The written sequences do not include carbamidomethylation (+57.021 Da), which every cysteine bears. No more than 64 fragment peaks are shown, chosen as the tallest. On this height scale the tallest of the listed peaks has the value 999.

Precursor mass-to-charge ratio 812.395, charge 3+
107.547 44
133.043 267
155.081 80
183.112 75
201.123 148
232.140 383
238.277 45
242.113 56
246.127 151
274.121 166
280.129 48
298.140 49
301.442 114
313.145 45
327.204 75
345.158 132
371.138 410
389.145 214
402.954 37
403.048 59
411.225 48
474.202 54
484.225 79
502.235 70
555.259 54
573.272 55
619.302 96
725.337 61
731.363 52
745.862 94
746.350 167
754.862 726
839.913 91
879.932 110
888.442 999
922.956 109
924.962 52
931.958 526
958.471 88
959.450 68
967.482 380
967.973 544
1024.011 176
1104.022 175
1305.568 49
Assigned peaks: y2 +GR (232.140), y12++ (619.302), y15++ +P[Oxidation]GT (754.862), y17++ +GI (839.913), y18++ +P (888.442), y19++ +S (931.958), y20++ +A (967.482), y21++ +L (1024.011), y22++ +C (1104.022), b3 +EVC (389.145), b4 +L (502.235), b5 +A (573.272), y15-H2O++ (745.862), y15-NH3++ (746.350), y18-NH3++ (879.932), y19-H2O++ (922.956), y20-H2O++ (958.471), b3-H2O (371.138), b4-H2O (484.225), b5-H2O (555.259), a2 (201.123), internal PG (155.081), internal SPG (242.113), internal CL-CO (246.127), internal CL (274.121), internal CLA (345.158), imm(C(cam)) (133.043)
Likeliest peptide: EVCLASPGIP[Oxidation]GTP[Oxidation]GSHGLP[Oxidation]GRDGR, 35%
Measured neutral mass: 2434.163 Da

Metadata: The sample derives from Sus scrofa domesticus. For digestion, trypsin was used. Instrument: Q Exactive HF, HCD.